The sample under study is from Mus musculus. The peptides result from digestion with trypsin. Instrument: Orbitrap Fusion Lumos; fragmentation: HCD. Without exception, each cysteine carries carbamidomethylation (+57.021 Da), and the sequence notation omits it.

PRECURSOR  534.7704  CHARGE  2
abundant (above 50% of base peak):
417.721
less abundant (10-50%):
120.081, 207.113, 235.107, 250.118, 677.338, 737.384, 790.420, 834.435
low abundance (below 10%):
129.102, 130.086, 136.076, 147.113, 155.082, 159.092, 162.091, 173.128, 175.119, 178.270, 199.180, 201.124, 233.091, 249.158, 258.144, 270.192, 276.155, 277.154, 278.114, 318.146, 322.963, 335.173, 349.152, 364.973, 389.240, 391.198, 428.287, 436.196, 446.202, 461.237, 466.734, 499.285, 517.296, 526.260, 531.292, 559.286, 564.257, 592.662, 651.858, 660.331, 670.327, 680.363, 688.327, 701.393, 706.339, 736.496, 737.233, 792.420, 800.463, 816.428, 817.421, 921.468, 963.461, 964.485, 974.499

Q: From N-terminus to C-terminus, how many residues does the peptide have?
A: 9 residues.

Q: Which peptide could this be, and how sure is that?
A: FSPGYQIEK
Probability correct: 99%

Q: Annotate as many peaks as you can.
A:
m/z 147.113: y1 +K
m/z 276.155: y2 +E
m/z 389.240: y3 +I
m/z 517.296: y4 +Q
m/z 680.363: y5 +Y
m/z 737.384: y6 +G
m/z 834.435: y7 +P
m/z 417.721: y7++
m/z 921.468: y8 +S
m/z 461.237: y8++
m/z 235.107: b2 +FS
m/z 129.102: y1-H2O
m/z 130.086: y1-NH3
m/z 258.144: y2-H2O
m/z 499.285: y4-H2O
m/z 816.428: y7-H2O
m/z 207.113: a2
m/z 526.260: precursor-NH3++
m/z 155.082: internal PG
m/z 318.146: internal PGY
m/z 349.152: internal GYQ
m/z 446.202: internal PGYQ
m/z 559.286: internal PGYQI
m/z 688.327: internal PGYQIE
m/z 120.081: immonium F
m/z 136.076: immonium Y

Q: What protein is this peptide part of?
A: UDP-glucuronosyltransferase 2B17 (Ugt2b17, P17717), residues 175 to 183; the same sequence is also encoded elsewhere (other genes: 2).

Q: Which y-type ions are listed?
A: y1, y2, y3, y4, y5, y6, y7 and y8.